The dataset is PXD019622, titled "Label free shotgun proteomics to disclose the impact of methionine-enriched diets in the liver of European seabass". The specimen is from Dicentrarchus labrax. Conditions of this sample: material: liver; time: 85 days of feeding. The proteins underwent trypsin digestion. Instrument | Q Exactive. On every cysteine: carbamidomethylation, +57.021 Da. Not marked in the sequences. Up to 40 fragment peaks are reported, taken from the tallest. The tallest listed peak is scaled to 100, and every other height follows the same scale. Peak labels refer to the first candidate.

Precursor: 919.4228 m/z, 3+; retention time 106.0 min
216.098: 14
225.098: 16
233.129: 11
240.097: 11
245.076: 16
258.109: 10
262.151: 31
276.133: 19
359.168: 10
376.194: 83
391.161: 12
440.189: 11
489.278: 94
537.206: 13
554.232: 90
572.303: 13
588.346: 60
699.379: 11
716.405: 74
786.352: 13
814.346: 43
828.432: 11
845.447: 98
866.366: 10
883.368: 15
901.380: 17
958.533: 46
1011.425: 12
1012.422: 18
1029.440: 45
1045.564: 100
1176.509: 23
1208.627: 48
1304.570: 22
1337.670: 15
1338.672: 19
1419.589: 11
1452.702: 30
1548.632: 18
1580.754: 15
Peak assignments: y(2) (262.15) | y(3) (376.19) | y(4) (489.28) | y(5) (588.35) | y(6) (716.41) | y(7) (845.45) | y(8) (958.53) | y(9) (1045.56) | y(10) (1208.63) | y(11) (1337.67) | y(12) (1452.70) | y(13) (1580.75) | b(2) (225.10) | b(4) (440.19) | b(5) (554.23) | b(7) (814.35) | b(8) (901.38) | b(9) (1029.44) | b(10) (1176.51) | b(11) (1304.57) | b(12) (1419.59) | b(13) (1548.63) | y(3)-NH3 (359.17) | y(6)-NH3 (699.38) | b(5)-NH3 (537.21) | b(8)-H2O (883.37) | b(9)-H2O (1011.43) | a(7) (786.35) | int(TN) (216.10) | int(EQ-H2O) (240.10) | int(DE) (245.08) | int(EQ) (258.11) | int(QF) (276.13) | int(FQD) (391.16) | y(11) M+1 (1338.67)
Proposed peptide: HSTNNPYSQFQDEYSLEQVINSR - 99%
Modified residues: none | Molecular formula: C118H174N34O43 | Backbone bonds with an ion: 18 of 22 | Protein match: Sterol carrier protein 2 (scp2a, A0A8P4K8Q8) | Protein's organism: Dicentrarchus labrax